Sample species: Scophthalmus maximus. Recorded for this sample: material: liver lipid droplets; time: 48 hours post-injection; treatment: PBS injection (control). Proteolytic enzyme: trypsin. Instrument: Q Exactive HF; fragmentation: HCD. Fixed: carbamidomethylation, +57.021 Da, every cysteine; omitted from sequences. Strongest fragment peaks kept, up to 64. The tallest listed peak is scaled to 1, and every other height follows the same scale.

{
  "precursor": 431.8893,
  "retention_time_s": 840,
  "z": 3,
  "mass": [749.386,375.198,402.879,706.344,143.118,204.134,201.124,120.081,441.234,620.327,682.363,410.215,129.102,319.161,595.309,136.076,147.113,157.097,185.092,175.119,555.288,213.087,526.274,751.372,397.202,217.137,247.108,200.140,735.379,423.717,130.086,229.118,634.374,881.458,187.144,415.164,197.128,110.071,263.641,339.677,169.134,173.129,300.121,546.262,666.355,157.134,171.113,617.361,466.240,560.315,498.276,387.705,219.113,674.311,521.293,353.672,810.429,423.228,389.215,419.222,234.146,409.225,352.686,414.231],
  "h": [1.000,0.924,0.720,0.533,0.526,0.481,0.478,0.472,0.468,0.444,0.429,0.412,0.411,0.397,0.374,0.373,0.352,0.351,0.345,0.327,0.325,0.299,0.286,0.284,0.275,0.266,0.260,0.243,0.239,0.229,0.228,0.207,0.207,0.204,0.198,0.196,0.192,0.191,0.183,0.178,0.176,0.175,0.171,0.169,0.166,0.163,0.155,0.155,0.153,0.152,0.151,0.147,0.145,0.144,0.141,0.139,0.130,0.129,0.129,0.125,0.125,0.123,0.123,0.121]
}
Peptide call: SPDIAQGVHVDR (confident, 99%)
Calculated mass: 1292.6473 Da
Precursor error: -1.0 ppm
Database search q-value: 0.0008
Measured neutral mass: 1292.646 Da
Specificity: one end was not made by the enzyme
Order taken from the database: G7-V8, V10-D11
Peak identities:
175.12  y1
389.22  y3
526.27  y4
263.64  y4++
682.36  y6
810.43  y7
881.46  y8
441.23  y8++
555.29  y10++
402.88  y11+++
185.09  b2
300.12  b3
397.20  y7-NH3++
595.31  y11-NH3++
157.10  a2
110.07  H immonium